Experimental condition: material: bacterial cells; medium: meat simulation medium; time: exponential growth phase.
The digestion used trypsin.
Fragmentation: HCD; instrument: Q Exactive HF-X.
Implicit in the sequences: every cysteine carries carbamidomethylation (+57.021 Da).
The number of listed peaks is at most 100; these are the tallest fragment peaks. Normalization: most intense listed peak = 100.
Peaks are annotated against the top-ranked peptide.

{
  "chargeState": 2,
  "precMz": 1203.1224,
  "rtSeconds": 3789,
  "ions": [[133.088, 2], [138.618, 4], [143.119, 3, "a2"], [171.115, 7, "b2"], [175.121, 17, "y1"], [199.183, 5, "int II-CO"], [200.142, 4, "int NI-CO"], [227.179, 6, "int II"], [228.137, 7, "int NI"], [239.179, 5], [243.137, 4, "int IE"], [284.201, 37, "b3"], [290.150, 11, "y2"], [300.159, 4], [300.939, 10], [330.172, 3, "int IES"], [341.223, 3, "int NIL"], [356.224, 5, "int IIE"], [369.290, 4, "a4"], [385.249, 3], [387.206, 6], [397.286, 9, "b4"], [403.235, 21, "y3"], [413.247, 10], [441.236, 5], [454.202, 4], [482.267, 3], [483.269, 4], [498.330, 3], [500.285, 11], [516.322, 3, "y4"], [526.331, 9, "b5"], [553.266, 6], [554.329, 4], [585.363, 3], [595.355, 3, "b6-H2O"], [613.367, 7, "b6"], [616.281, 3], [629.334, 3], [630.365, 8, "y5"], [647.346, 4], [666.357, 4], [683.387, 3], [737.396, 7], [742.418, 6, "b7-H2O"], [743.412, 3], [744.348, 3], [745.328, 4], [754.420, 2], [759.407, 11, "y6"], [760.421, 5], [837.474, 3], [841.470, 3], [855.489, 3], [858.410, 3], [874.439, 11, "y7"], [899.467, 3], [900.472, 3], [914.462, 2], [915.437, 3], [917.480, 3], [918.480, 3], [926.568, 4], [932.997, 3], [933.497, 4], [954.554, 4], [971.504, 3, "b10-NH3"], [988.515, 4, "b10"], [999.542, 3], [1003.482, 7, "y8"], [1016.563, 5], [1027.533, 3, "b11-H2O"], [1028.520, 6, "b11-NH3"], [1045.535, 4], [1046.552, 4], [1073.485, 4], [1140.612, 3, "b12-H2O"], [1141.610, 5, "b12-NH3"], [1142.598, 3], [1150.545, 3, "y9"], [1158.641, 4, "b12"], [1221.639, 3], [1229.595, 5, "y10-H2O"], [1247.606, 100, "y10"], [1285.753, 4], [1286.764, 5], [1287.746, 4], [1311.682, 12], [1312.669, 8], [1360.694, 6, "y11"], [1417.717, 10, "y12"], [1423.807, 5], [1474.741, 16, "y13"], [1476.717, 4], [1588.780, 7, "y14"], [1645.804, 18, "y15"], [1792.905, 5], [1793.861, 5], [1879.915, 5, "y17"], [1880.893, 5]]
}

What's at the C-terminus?
Arginine, R.

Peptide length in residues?
It has 22 residues.

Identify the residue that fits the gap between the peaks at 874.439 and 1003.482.
Observed difference: 129.043. Matching residue: glutamate (E). Residue mass: 129.043.

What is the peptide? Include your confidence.
GIIIESFGNGGLPFEDENILDR
Certainty: confident